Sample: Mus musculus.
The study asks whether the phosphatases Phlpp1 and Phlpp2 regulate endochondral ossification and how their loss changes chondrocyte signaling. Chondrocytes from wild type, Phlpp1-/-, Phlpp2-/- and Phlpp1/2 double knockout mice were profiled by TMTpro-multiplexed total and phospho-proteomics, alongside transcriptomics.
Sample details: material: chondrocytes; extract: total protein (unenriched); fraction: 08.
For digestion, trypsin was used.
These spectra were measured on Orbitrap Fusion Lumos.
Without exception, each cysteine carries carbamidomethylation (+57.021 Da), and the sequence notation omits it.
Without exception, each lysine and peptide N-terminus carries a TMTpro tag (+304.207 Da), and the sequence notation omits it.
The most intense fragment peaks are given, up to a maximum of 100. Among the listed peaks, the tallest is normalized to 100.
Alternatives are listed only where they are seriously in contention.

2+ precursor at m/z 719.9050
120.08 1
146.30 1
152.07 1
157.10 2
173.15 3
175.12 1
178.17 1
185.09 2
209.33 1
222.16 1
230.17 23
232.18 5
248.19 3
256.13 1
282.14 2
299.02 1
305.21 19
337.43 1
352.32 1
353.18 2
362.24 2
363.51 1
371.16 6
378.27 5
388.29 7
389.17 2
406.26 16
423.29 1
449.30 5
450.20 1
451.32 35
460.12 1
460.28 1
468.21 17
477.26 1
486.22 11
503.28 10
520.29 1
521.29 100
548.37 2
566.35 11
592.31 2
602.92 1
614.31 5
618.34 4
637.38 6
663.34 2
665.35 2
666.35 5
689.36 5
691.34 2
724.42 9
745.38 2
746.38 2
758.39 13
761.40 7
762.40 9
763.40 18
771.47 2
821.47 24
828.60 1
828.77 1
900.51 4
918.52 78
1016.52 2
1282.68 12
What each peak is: {"y1 +K": 451.32, "y2 +D": 566.35, "y3 +A": 637.38, "y4 +S": 724.42, "y5 +P": 821.47, "y6 +P": 918.52, "b1 +T": 406.26, "b2 +D": 521.29, "b3 +P": 618.34, "y6-H2O": 900.51, "y7-NH3": 1016.52, "b2-H2O": 503.28, "a1": 378.27, "int PS-CO": 157.10, "int PS": 185.09, "int PSA": 256.13, "int PPS": 282.14, "int PPSA": 353.18, "int PSAD": 371.16, "int PPSAD": 468.21, "cleaved tag": 305.21}
Candidate: TDPPSADK (secure, 99%)
Mods: only the fixed ones
Calculated mass: 1437.7961 Da
Bonds covered: 7 of 7
From protein: GrpE protein homolog 1, mitochondrial (Grpel1, Q99LP6)
Residues: 51-58
Organism: Mus musculus
Stretches of unproven order: none